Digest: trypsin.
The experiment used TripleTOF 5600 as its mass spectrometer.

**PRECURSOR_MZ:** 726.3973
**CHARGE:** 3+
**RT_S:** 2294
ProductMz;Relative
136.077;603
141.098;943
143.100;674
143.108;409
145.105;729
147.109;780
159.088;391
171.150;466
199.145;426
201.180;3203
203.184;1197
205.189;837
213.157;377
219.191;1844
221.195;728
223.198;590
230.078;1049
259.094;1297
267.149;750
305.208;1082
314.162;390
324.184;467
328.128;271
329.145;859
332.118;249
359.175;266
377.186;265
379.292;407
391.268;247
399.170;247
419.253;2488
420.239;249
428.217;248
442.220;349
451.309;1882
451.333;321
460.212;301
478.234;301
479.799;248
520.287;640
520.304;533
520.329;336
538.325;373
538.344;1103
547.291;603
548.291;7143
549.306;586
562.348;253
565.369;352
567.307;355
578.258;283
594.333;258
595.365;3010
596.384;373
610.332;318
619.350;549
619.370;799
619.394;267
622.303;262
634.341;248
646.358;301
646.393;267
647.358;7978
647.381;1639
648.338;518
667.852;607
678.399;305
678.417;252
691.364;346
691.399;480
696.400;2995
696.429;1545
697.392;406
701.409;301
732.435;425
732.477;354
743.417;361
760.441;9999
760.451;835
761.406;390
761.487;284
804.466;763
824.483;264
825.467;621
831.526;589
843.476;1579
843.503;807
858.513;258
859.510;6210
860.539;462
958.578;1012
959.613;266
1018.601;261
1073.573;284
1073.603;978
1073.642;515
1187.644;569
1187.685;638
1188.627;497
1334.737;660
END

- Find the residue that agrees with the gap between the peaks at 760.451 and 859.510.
  Gap: 99.059 | Match: valine (V) | Residue mass: 99.068

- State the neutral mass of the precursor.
  First m/z − 1.00728, then × 3: 2176.170 Da.

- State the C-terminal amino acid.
  K (lysine).

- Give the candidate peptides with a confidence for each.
  (itraq8)-NEVIVVDNFFTGSK(itraq8)
Certainty: confident, 99%
Alternatives: n/a

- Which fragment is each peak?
  internal VI (213.157); tag ion (305.208); internal VDN (329.145); b1 (419.253); y1 (451.309); a2 (520.304); y2-H2O (520.329); y2 (538.344); b2 (548.291); y3 (595.365); a3 (619.370); b3 (647.358); y4-H2O (678.399); y4 (696.400); b4-NH3 (743.417); b4 (760.451); y5-H2O (825.467); y5 (843.476); b5 (859.510); b6 (958.578); b7 (1073.603); b8 (1187.644)